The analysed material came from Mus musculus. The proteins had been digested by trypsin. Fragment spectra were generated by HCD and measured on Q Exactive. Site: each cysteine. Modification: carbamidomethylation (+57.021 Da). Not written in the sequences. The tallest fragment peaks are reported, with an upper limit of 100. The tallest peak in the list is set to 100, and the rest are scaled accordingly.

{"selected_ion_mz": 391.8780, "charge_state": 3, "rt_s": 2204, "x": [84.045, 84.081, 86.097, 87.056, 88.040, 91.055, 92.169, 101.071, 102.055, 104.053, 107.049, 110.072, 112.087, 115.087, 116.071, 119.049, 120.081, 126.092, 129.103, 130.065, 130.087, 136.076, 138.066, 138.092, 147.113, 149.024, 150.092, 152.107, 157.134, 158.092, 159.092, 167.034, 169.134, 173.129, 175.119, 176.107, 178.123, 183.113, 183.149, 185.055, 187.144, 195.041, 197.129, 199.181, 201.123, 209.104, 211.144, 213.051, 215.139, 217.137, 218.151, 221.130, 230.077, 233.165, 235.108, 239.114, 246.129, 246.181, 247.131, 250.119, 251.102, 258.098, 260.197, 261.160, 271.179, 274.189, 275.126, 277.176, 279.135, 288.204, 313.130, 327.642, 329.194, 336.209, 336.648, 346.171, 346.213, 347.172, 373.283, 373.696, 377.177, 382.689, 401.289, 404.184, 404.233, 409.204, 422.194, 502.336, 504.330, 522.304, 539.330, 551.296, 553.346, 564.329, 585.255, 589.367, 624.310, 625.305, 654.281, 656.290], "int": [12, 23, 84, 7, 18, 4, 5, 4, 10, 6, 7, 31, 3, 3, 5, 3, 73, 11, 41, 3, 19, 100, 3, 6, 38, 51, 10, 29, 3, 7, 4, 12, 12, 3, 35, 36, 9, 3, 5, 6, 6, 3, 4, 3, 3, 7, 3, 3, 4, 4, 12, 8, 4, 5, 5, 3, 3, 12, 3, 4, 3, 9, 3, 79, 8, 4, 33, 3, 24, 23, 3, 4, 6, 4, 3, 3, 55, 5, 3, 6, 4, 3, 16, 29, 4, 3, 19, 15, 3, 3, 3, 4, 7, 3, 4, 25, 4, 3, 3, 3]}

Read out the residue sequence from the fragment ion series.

Charge 3+ and m/z 391.8780 put the neutral mass of the precursor at 1172.612 Da.

y series, reading in from the C-terminus, initial value water plus a proton (19.018):
y1 175.119: +156.101 = R
y2 288.204: +113.085 = L/I
y3 401.289: +113.085 = L/I
y4 502.336: +101.047 = T
y5 589.367: +87.031 = S
Spacing between the final y ion and MH+: 584.25 = a stretch of undetermined residues

b series from the N-terminal end, starting value H+ (1.007):
b2 275.126: +274.119 = possibly H + H
b3 422.194: +147.068 = F
b4 585.255: +163.061 = Y

Reading, N- to C-terminus: [274.119 Da]FYSTLLR (unresolved stretches are given as masses). L stands for leucine or isoleucine, which have the same mass.

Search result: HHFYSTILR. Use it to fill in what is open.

- HH: calculated 274.118, observed 274.119
Total: 1172.609 Da calculated, 1172.612 Da from the precursor.

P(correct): 99%
Annotated peaks: 136.076 imm(Y), 86.097 imm(L/I), 120.081 imm(F), 175.119 y1, 275.126 b2, 110.072 imm(H), 404.184 b3-H2O, 589.367 y5, 288.204 y2, 422.194 b3, 401.289 y3, 502.336 y4, 271.179 y2-NH3, 158.092 y1-NH3, 187.144 internal-TI-CO, 327.642 b5-H2O^2+, 215.139 internal-TI, 197.129 internal-TI-H2O, 585.255 b4, 654.281 b5-H2O, 247.131 a2, 138.066 b2^2+, 336.648 b5^2+, 112.087 imm(R-NH3), 251.102 internal-YS